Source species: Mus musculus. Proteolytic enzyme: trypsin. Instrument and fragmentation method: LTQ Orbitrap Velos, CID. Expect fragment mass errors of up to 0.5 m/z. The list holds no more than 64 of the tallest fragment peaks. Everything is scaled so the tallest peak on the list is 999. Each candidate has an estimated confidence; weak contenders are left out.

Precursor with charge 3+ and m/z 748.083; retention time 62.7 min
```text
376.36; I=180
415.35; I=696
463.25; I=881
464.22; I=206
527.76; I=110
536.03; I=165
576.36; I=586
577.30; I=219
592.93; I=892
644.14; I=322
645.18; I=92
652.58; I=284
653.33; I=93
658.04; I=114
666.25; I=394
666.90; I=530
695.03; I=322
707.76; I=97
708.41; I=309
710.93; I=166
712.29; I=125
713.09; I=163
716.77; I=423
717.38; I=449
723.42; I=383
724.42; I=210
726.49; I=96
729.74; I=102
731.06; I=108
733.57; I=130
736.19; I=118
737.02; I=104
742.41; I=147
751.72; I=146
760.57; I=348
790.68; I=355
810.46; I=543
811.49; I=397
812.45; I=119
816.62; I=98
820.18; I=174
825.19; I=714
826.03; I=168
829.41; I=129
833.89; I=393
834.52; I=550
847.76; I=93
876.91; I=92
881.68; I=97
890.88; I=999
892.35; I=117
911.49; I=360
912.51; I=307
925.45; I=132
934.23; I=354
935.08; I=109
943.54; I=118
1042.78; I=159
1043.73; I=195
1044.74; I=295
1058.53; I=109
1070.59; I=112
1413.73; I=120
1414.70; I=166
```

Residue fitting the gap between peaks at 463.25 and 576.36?
Here the gap is 113.11, a match for leucine or isoleucine (L/I) with its residue mass of 113.08.

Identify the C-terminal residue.
Lysine, i.e. K.

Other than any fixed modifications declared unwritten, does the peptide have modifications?
Yes, modified as follows: a TMT 6/10/11-plex tag on the N-terminus and a TMT 6/10/11-plex tag on K15.

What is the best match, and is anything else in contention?
(+229.16)-QREADIQNFTSFISK(+229.16)
How sure: confident

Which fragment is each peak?
376.36 is y1, 463.25 is y2, 576.36 is y3, 723.42 is y4, 810.46 is y5, 911.49 is y6, 1058.53 is y7, 1413.73 is y10, 829.41 is b5, 415.35 is b5 2+, 1070.59 is b7, 536.03 is b7 2+, 592.93 is b8 2+, 666.25 is b9 2+, 716.77 is b10 2+, 760.57 is b11 2+, 833.89 is b12 2+, 890.88 is b13 2+, 934.23 is b14 2+, 1414.70 is b10-H2O, 707.76 is y10 2+ or b10-H2O 2+, 742.41 is parent-H2O 3+, 464.22 is y2 13C, 577.30 is y3 13C, 724.42 is y4 13C

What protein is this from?
Enoyl-CoA delta isomerase 1, mitochondrial (Eci1, P42125), residues 256 to 270.

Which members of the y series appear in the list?
y1, y2, y3, y4, y5, y6, y7 and y10.